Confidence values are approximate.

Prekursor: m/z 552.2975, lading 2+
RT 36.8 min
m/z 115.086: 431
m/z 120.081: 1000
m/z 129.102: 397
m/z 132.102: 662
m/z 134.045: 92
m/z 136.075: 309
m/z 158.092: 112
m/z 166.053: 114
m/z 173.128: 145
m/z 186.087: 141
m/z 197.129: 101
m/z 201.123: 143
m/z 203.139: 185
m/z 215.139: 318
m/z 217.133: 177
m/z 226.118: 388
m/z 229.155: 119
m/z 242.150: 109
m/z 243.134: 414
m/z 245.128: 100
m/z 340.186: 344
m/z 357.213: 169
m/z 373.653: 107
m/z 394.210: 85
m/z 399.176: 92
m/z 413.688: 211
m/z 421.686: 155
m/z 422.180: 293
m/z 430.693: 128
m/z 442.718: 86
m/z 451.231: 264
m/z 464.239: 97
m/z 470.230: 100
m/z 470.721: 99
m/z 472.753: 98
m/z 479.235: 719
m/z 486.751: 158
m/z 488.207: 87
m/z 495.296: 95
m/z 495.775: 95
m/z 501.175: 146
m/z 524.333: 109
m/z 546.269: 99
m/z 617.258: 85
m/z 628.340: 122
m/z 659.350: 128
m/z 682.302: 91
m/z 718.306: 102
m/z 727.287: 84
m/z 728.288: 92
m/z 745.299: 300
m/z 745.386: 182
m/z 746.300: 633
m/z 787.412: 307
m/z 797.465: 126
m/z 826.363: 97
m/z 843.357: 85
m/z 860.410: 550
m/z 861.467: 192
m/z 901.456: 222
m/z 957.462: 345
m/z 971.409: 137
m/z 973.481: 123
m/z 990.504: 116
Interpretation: LEM(ox)RLQNAL
Conf.: 0.99
PTMs: oxidation on M3 | Theoretical neutral mass: 1102.5805 Da | Mass error: -0.0 ppm | Backbone bonds with an ion: 7 of 8 | Protein match: Nuclear mitotic apparatus protein 1 (NUMA1, Q14980) | Protein positions: 1030-1038 | Measured neutral mass: 1102.580 Da
Assigned peaks:
132.102	y1+
203.139	y2+
215.139	a2+
243.134	b2+
394.210	b6++
442.718	b7-NH3++
451.231	b7++
486.751	b8++
546.269	b4+
659.350	b5+
787.412	b6+
797.465	y7-CH4SO+
861.467	y7+
901.456	b7+
973.481	y8-NH3+
990.504	y8+

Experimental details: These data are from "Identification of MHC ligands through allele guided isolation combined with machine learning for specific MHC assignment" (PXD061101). Sample: Homo sapiens. The study tests how the acetonitrile concentration used to elute MHC class I ligands from C18 cartridges changes which ligands are recovered, including modified peptides and allele-specific ligands. Immunoprecipitated MHC eluates from one cell line lysate were split and eluted with 5%, 20%, 35%, 50% acetonitrile or a sequential mix. The data also support a new MHC class I ligand prediction algorithm. Sample details: strain: LP-1; material: cell line MHC class I immunopeptides; extract: sequential acetonitrile elution (mix). Data were acquired on peptides that had not been treated with a protease. Acquired on Q Exactive with HCD.